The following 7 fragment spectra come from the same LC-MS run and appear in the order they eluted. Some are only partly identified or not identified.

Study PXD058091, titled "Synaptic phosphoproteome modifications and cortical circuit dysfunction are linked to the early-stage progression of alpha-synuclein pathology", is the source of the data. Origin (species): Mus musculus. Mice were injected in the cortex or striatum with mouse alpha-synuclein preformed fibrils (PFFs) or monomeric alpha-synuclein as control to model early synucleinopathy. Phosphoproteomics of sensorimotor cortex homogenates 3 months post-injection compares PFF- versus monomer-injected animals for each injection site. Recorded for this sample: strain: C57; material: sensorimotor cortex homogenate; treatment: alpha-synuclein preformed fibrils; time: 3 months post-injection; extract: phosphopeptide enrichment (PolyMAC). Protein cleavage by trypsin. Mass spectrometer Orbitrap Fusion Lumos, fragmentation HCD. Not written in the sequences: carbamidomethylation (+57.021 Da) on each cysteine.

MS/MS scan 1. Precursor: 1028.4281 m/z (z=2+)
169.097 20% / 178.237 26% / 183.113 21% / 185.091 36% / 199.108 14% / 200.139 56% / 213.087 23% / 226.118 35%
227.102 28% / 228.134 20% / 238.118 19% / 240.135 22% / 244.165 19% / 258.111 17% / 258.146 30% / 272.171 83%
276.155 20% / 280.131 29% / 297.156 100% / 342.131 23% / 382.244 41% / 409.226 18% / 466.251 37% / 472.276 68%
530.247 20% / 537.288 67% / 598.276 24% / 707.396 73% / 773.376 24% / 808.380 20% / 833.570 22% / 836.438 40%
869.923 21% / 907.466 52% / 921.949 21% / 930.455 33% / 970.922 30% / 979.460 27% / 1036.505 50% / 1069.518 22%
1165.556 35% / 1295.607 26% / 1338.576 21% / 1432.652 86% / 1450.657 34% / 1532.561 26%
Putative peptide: NIS[+79.9663]LS[+79.9663]SEEEAEGLAGHPR
How sure: 0.60
Close rivals: NIS[+79.9663]LSS[+79.9663]EEEAEGLAGHPR 0.40
Neutral mass: 2054.842 Da
Annotation (top candidate):
169.097 20% = unknown / 178.237 26% = unknown / 183.113 21% = unknown / 185.091 36% = unknown / 199.108 14% = unknown / 200.139 56% = a2 / 213.087 23% = unknown / 226.118 35% = unknown
227.102 28% = unknown / 228.134 20% = b2 / 238.118 19% = unknown / 240.135 22% = unknown / 244.165 19% = unknown / 258.111 17% = unknown / 258.146 30% = unknown / 272.171 83% = y2
276.155 20% = unknown / 280.131 29% = unknown / 297.156 100% = b3-H3PO4 / 342.131 23% = unknown / 382.244 41% = unknown / 409.226 18% = y3 / 466.251 37% = y4 / 472.276 68% = unknown
530.247 20% = unknown / 537.288 67% = y5 / 598.276 24% = unknown / 707.396 73% = y7 / 773.376 24% = unknown / 808.380 20% = unknown / 833.570 22% = unknown / 836.438 40% = y8
869.923 21% = unknown / 907.466 52% = y9 / 921.949 21% = unknown / 930.455 33% = unknown / 970.922 30% = unknown / 979.460 27% = unknown / 1036.505 50% = y10 / 1069.518 22% = unknown
1165.556 35% = y11 / 1295.607 26% = unknown / 1338.576 21% = unknown / 1432.652 86% = unknown / 1450.657 34% = y14-H3PO4 / 1532.561 26% = unknown

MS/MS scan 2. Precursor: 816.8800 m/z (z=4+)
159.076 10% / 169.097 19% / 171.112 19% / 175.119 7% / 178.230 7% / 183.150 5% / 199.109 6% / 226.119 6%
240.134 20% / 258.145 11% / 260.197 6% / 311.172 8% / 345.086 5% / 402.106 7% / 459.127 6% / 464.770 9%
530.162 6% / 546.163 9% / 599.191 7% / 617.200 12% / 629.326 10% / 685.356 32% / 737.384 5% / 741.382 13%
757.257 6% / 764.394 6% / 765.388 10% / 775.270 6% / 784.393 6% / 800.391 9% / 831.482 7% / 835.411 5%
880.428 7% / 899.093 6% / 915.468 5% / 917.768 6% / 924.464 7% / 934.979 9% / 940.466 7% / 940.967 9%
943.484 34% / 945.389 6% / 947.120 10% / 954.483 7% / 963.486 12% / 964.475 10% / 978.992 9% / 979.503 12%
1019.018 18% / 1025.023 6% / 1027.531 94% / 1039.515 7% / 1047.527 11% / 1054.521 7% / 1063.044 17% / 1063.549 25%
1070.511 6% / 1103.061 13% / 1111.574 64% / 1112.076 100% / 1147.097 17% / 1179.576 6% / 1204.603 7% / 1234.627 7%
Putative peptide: VASASGGS[+79.9663]CDAPAPAPFNHRPGRPYCPFIK
How sure: 0.50
Close rivals: VASAS[+79.9663]GGSCDAPAPAPFNHRPGRPYCPFIK 0.20; VAS[+79.9663]ASGGSCDAPAPAPFNHRPGRPYCPFIK 0.15
Neutral mass: 3263.491 Da
Annotation (top candidate):
159.076 10% = int(AS) / 169.097 19% = int(AP) / 171.112 19% = b2 / 175.119 7% = unknown / 178.230 7% = unknown / 183.150 5% = unknown / 199.109 6% = unknown / 226.119 6% = unknown
240.134 20% = b3-H2O / 258.145 11% = b3 / 260.197 6% = y2 / 311.172 8% = b4-H2O / 345.086 5% = unknown / 402.106 7% = unknown / 459.127 6% = unknown / 464.770 9% = unknown
530.162 6% = unknown / 546.163 9% = unknown / 599.191 7% = unknown / 617.200 12% = unknown / 629.326 10% = y15+++ / 685.356 32% = y17+++ / 737.384 5% = unknown / 741.382 13% = y19+++
757.257 6% = unknown / 764.394 6% = y12++ / 765.388 10% = unknown / 775.270 6% = unknown / 784.393 6% = unknown / 800.391 9% = unknown / 831.482 7% = unknown / 835.411 5% = unknown
880.428 7% = unknown / 899.093 6% = unknown / 915.468 5% = unknown / 917.768 6% = unknown / 924.464 7% = y7 / 934.979 9% = y15-NH3++ / 940.466 7% = unknown / 940.967 9% = unknown
943.484 34% = y15++ / 945.389 6% = unknown / 947.120 10% = unknown / 954.483 7% = unknown / 963.486 12% = unknown / 964.475 10% = unknown / 978.992 9% = y16++ / 979.503 12% = unknown
1019.018 18% = y17-NH3++ / 1025.023 6% = unknown / 1027.531 94% = y17++ / 1039.515 7% = unknown / 1047.527 11% = unknown / 1054.521 7% = y18-NH3++ / 1063.044 17% = y18++ / 1063.549 25% = y8-NH3
1070.511 6% = unknown / 1103.061 13% = y19-NH3++ / 1111.574 64% = y19++ / 1112.076 100% = y19++ isotope / 1147.097 17% = y20++ / 1179.576 6% = unknown / 1204.603 7% = y21++ / 1234.627 7% = y10

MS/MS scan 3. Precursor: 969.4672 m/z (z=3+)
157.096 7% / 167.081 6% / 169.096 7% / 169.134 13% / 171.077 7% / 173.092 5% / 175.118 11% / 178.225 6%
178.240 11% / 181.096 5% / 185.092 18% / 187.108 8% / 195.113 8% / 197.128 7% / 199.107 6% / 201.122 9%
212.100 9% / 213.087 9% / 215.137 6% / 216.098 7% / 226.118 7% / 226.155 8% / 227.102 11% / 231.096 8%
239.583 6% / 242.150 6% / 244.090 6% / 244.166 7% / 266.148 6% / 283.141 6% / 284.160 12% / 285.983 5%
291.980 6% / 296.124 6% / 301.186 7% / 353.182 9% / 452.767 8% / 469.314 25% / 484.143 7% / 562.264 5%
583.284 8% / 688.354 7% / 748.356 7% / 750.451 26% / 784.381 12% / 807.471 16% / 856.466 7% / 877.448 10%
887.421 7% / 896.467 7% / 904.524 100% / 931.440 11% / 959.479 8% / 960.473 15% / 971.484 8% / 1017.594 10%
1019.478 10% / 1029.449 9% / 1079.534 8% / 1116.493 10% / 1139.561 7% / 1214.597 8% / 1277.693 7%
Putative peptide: NES[+79.9663]KETLFSPVSTEEMLPGPPSPPKK
How sure: 0.35
Close rivals: NESKET[+79.9663]LFSPVSTEEMLPGPPSPPKK 0.20; NESKETLFS[+79.9663]PVSTEEMLPGPPSPPKK 0.20; NESKETLFSPVS[+79.9663]TEEMLPGPPSPPKK 0.10
Neutral mass: 2905.380 Da
Annotation (top candidate):
157.096 7% = unknown / 167.081 6% = unknown / 169.096 7% = unknown / 169.134 13% = unknown / 171.077 7% = unknown / 173.092 5% = unknown / 175.118 11% = unknown / 178.225 6% = unknown
178.240 11% = unknown / 181.096 5% = unknown / 185.092 18% = unknown / 187.108 8% = unknown / 195.113 8% = unknown / 197.128 7% = unknown / 199.107 6% = unknown / 201.122 9% = unknown
212.100 9% = unknown / 213.087 9% = unknown / 215.137 6% = unknown / 216.098 7% = a2 / 226.118 7% = unknown / 226.155 8% = unknown / 227.102 11% = unknown / 231.096 8% = unknown
239.583 6% = unknown / 242.150 6% = unknown / 244.090 6% = b2 / 244.166 7% = unknown / 266.148 6% = int(SPV-H2O) / 283.141 6% = unknown / 284.160 12% = int(SPV) / 285.983 5% = unknown
291.980 6% = unknown / 296.124 6% = unknown / 301.186 7% = unknown / 353.182 9% = unknown / 452.767 8% = y9++ / 469.314 25% = y4 / 484.143 7% = unknown / 562.264 5% = unknown
583.284 8% = unknown / 688.354 7% = unknown / 748.356 7% = unknown / 750.451 26% = y7 / 784.381 12% = b7-H3PO4 / 807.471 16% = y8 / 856.466 7% = unknown / 877.448 10% = unknown
887.421 7% = unknown / 896.467 7% = unknown / 904.524 100% = y9 / 931.440 11% = unknown / 959.479 8% = unknown / 960.473 15% = unknown / 971.484 8% = unknown / 1017.594 10% = unknown
1019.478 10% = unknown / 1029.449 9% = unknown / 1079.534 8% = unknown / 1116.493 10% = unknown / 1139.561 7% = unknown / 1214.597 8% = b11-H3PO4 / 1277.693 7% = y12

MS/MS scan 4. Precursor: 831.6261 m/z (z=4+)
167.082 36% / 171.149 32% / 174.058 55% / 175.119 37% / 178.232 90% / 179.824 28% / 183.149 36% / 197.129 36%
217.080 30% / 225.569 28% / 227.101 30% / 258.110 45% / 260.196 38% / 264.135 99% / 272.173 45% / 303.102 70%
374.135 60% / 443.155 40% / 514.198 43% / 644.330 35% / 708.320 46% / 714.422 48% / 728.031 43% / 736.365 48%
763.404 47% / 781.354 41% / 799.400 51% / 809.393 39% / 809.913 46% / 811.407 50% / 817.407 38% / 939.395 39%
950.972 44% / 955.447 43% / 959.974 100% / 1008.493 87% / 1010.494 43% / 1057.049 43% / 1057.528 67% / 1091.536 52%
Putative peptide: [+42.0106]-MEASAAEQPSS[+79.9663]PPPPLGDHCIHDGDFVVLK
How sure: 0.70
Close rivals: [+42.0106]-MEAS[+79.9663]AAEQPSSPPPPLGDHCIHDGDFVVLK 0.10; [+42.0106]-MEASAAEQPS[+79.9663]SPPPPLGDHCIHDGDFVVLK 0.10
Neutral mass: 3322.475 Da
Annotation (top candidate):
167.082 36% = unknown / 171.149 32% = unknown / 174.058 55% = b1 / 175.119 37% = unknown / 178.232 90% = unknown / 179.824 28% = unknown / 183.149 36% = unknown / 197.129 36% = unknown
217.080 30% = unknown / 225.569 28% = unknown / 227.101 30% = unknown / 258.110 45% = unknown / 260.196 38% = y2 / 264.135 99% = unknown / 272.173 45% = unknown / 303.102 70% = b2
374.135 60% = b3 / 443.155 40% = b4-H2O / 514.198 43% = b5-H2O / 644.330 35% = unknown / 708.320 46% = unknown / 714.422 48% = unknown / 728.031 43% = unknown / 736.365 48% = unknown
763.404 47% = unknown / 781.354 41% = unknown / 799.400 51% = unknown / 809.393 39% = unknown / 809.913 46% = unknown / 811.407 50% = unknown / 817.407 38% = unknown / 939.395 39% = b9-H2O
950.972 44% = y17-H2O++ / 955.447 43% = unknown / 959.974 100% = y17++ / 1008.493 87% = y18++ / 1010.494 43% = unknown / 1057.049 43% = y19++ / 1057.528 67% = unknown / 1091.536 52% = y20-H3PO4++

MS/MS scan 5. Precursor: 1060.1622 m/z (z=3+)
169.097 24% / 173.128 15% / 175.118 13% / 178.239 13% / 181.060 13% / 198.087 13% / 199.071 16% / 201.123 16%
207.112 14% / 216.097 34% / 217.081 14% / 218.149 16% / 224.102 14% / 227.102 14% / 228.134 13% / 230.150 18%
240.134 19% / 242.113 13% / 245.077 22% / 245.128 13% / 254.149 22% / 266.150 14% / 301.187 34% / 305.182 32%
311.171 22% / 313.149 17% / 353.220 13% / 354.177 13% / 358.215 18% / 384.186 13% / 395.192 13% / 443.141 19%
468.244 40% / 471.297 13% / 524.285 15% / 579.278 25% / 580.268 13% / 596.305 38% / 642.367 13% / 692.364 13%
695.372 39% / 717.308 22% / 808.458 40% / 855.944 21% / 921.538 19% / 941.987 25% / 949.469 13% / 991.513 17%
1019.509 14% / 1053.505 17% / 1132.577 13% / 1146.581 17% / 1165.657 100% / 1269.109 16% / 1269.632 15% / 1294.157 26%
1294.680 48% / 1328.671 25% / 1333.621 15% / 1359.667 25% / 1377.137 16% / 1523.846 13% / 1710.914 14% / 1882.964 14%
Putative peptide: ISQSEDEES[+79.9663]IVGDGETKEPFLLVQYSAK
How sure: 0.55
Close rivals: ISQS[+79.9663]EDEESIVGDGETKEPFLLVQYSAK 0.15; ISQSEDEESIVGDGET[+79.9663]KEPFLLVQYSAK 0.15
Neutral mass: 3177.465 Da
Annotation (top candidate):
169.097 24% = unknown / 173.128 15% = a2 / 175.118 13% = unknown / 178.239 13% = unknown / 181.060 13% = unknown / 198.087 13% = unknown / 199.071 16% = unknown / 201.123 16% = b2
207.112 14% = unknown / 216.097 34% = unknown / 217.081 14% = unknown / 218.149 16% = y2 / 224.102 14% = unknown / 227.102 14% = unknown / 228.134 13% = unknown / 230.150 18% = unknown
240.134 19% = unknown / 242.113 13% = unknown / 245.077 22% = unknown / 245.128 13% = unknown / 254.149 22% = unknown / 266.150 14% = unknown / 301.187 34% = a3 / 305.182 32% = y3
311.171 22% = b3-H2O / 313.149 17% = unknown / 353.220 13% = unknown / 354.177 13% = unknown / 358.215 18% = int(PFL) / 384.186 13% = unknown / 395.192 13% = unknown / 443.141 19% = unknown
468.244 40% = y4 / 471.297 13% = int(PFLL) / 524.285 15% = unknown / 579.278 25% = y5-NH3 / 580.268 13% = unknown / 596.305 38% = y5 / 642.367 13% = unknown / 692.364 13% = unknown
695.372 39% = y6 / 717.308 22% = unknown / 808.458 40% = y7 / 855.944 21% = unknown / 921.538 19% = y8 / 941.987 25% = unknown / 949.469 13% = unknown / 991.513 17% = unknown
1019.509 14% = unknown / 1053.505 17% = unknown / 1132.577 13% = unknown / 1146.581 17% = y21-H3PO4++ / 1165.657 100% = y10 / 1269.109 16% = unknown / 1269.632 15% = unknown / 1294.157 26% = unknown
1294.680 48% = unknown / 1328.671 25% = unknown / 1333.621 15% = unknown / 1359.667 25% = unknown / 1377.137 16% = unknown / 1523.846 13% = y13 / 1710.914 14% = unknown / 1882.964 14% = unknown

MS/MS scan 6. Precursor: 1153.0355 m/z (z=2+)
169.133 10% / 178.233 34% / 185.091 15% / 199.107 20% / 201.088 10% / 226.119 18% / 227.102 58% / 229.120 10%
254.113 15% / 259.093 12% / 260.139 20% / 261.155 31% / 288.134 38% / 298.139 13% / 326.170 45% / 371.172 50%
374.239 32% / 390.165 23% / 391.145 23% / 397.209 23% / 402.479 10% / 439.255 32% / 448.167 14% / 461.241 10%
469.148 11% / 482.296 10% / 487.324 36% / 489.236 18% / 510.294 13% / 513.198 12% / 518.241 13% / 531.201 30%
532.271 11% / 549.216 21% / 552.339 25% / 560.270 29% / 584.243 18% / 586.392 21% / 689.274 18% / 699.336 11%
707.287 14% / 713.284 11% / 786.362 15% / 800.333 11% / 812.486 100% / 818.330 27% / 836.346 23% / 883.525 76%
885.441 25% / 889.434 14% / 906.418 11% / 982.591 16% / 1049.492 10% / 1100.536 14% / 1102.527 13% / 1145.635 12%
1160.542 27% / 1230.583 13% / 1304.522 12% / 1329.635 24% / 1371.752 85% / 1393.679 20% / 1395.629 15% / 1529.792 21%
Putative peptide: TWT[+79.9663]FCGTPEYVAPEVILNK
How sure: 0.85
Close rivals: TWTFCGT[+79.9663]PEYVAPEVILNK 0.15
Bonds covered: 10 of 18
Neutral mass: 2304.056 Da
Residues whose order the peaks leave open: T1-W2, F4-T7, P8-Y10, P13-E14, N18-K19
Annotation (top candidate):
169.133 10% = unknown / 178.233 34% = unknown / 185.091 15% = unknown / 199.107 20% = int(TP) / 201.088 10% = unknown / 226.119 18% = unknown / 227.102 58% = int(PE) / 229.120 10% = int(EV)
254.113 15% = unknown / 259.093 12% = unknown / 260.139 20% = a2 / 261.155 31% = y2 / 288.134 38% = b2 / 298.139 13% = int(APE) / 326.170 45% = int(PEV) / 371.172 50% = b3-H3PO4
374.239 32% = y3 / 390.165 23% = int(PEY) / 391.145 23% = unknown / 397.209 23% = int(VAPE) / 402.479 10% = unknown / 439.255 32% = int(PEVI) / 448.167 14% = unknown / 461.241 10% = unknown
469.148 11% = b3 / 482.296 10% = unknown / 487.324 36% = y4 / 489.236 18% = int(PEYV) / 510.294 13% = unknown / 513.198 12% = unknown / 518.241 13% = b4-H3PO4 / 531.201 30% = unknown
532.271 11% = unknown / 549.216 21% = unknown / 552.339 25% = int(PEVIL) / 560.270 29% = int(PEYVA) / 584.243 18% = unknown / 586.392 21% = y5 / 689.274 18% = unknown / 699.336 11% = unknown
707.287 14% = unknown / 713.284 11% = unknown / 786.362 15% = unknown / 800.333 11% = unknown / 812.486 100% = y7 / 818.330 27% = unknown / 836.346 23% = b7-H3PO4 / 883.525 76% = y8
885.441 25% = unknown / 889.434 14% = unknown / 906.418 11% = unknown / 982.591 16% = y9 / 1049.492 10% = unknown / 1100.536 14% = unknown / 1102.527 13% = unknown / 1145.635 12% = unknown
1160.542 27% = unknown / 1230.583 13% = unknown / 1304.522 12% = unknown / 1329.635 24% = unknown / 1371.752 85% = y12 / 1393.679 20% = unknown / 1395.629 15% = unknown / 1529.792 21% = unknown

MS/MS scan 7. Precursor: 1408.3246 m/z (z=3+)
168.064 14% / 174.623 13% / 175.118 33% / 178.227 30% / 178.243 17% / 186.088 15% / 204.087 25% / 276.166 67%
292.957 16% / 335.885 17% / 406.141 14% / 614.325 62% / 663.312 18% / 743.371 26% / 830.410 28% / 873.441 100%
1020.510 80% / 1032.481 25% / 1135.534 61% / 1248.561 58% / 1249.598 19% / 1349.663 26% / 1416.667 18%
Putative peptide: NAGFTSALLES[+79.9663]PQRGSESSELEFLENTLDFPLSQGDTR
How sure: 0.30
Close rivals: NAGFTSALLESPQRGSES[+79.9663]SELEFLENTLDFPLSQGDTR 0.05; NAGFTSALLESPQRGSESS[+79.9663]ELEFLENTLDFPLSQGDTR 0.05; NAGFTSALLESPQRGS[+79.9663]ESSELEFLENTLDFPLSQGDTR 0.05
Neutral mass: 4221.952 Da
Annotation (top candidate):
168.064 14% = unknown / 174.623 13% = unknown / 175.118 33% = y1 / 178.227 30% = unknown / 178.243 17% = unknown / 186.088 15% = b2 / 204.087 25% = unknown / 276.166 67% = y2
292.957 16% = unknown / 335.885 17% = unknown / 406.141 14% = unknown / 614.325 62% = unknown / 663.312 18% = y6 / 743.371 26% = unknown / 830.410 28% = unknown / 873.441 100% = y8
1020.510 80% = y9 / 1032.481 25% = unknown / 1135.534 61% = y10 / 1248.561 58% = unknown / 1249.598 19% = unknown / 1349.663 26% = y12 / 1416.667 18% = unknown